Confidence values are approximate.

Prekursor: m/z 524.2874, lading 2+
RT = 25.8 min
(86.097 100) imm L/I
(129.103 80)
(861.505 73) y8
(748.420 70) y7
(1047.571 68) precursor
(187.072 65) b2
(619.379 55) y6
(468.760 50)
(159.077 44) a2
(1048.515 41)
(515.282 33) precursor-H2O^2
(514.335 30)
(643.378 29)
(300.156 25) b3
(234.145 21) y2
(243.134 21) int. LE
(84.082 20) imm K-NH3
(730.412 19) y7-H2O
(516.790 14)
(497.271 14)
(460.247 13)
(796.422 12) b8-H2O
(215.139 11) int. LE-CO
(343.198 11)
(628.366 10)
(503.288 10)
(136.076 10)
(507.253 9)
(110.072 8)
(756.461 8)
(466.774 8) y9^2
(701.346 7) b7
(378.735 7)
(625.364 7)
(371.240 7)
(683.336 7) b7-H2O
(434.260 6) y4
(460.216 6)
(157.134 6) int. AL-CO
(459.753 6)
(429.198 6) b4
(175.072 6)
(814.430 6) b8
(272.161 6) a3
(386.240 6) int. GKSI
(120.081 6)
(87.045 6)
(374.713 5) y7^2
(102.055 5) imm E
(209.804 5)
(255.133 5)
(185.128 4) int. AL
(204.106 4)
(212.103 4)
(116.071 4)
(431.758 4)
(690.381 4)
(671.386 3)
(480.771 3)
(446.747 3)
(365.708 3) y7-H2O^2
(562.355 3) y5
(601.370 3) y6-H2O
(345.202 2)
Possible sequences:
  DALEGKSIKS, 99%
Molecular formula: C44H78N12O17
Theoretical neutral mass: 1046.5608 Da
Mass error: -0.5 ppm
Cleavages seen: 8 of 9
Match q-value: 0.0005
Species: Homo sapiens
Measured neutral mass: 1046.560 Da
Order not shown by the fragments: K9-S10

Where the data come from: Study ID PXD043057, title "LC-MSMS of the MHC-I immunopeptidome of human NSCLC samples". The sample originates from Homo sapiens. Conditions of this sample: material: lung tumor tissue; clinical group: non-small cell lung carcinoma; extract: MHC class I immunoprecipitation (W6/32), eluted peptides. These are peptides measured without any protease digest. Note that the instrument was orbitrap.